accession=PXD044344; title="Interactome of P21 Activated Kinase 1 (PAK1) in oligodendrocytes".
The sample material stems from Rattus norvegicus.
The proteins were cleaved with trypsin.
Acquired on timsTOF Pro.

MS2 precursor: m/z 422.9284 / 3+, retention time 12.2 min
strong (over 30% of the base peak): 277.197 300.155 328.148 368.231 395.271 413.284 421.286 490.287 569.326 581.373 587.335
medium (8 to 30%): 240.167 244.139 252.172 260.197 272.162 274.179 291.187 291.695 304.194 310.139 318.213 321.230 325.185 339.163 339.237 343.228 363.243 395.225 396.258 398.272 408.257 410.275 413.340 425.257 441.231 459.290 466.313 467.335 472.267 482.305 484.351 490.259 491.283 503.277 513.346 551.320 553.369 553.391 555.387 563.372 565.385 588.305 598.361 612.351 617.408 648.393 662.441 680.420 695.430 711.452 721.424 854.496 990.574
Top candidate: [+57.0215]-KKVPAVPETLK
Chance of being right: 0.35
Runners-up: KK[+57.0215]VPAVPETLK (confidence 0.10); K[+57.0215]KVPAVPETLK (confidence 0.10)
Positional isomers that this scan does not fully resolve.
Observed mass: 1265.763 Da
Identified fragments, taking the likeliest candidate: 260.20 y2+ | 291.19 b5++ | 310.14 internal PET-H2O | 328.15 internal PET | 343.23 y3-H2O+ | 395.27 b3-H2O+ | 396.26 b3-NH3+ | 413.28 b3+ | 441.23 internal PETL | 472.27 y4-H2O+ | 490.29 y4+ | 563.37 b5-H2O+ | 569.33 y5-H2O+ | 581.37 b5+ | 587.34 y5+ | 662.44 b6-H2O+ | 854.50 y8+ | 990.57 b9-NH3+